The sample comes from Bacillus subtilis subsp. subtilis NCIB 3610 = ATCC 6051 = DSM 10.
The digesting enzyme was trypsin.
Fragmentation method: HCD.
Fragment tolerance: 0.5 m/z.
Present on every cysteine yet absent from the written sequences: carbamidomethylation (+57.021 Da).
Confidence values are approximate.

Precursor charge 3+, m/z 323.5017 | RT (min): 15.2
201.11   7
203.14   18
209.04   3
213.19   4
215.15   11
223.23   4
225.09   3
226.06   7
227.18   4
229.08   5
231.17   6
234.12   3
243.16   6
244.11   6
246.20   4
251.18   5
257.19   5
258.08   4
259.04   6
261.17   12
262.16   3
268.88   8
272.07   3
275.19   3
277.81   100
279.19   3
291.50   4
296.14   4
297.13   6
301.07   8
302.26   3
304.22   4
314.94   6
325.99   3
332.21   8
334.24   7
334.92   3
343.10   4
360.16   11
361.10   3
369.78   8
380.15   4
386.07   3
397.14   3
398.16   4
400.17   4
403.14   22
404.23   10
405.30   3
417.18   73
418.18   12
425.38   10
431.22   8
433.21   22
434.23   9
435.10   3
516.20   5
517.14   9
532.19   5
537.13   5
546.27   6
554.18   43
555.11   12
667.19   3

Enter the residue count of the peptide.
Length: 9 residues.

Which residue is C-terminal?
The residue is arginine (R).

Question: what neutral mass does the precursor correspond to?
Mass (neutral) 967.483 Da, computed as (m/z − 1.00728) × 3.

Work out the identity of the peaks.
246.20 is y(2), 360.16 is y(3), 417.18 is y(4), 554.18 is y(5), 277.81 is y(5)^2, 231.17 is b(2), 425.38 is y(8)-H2O^2, 203.14 is a(2), 361.10 is y(3) isotope, 418.18 is y(4) isotope, 555.11 is y(5) isotope

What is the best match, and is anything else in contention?
TEAIHGNAR
Conf.: 99%
Other contenders: none

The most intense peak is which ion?
m/z 277.81: y(5)^2, the last 5 residues (HGNAR), charge 2+.

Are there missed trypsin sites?
It has none.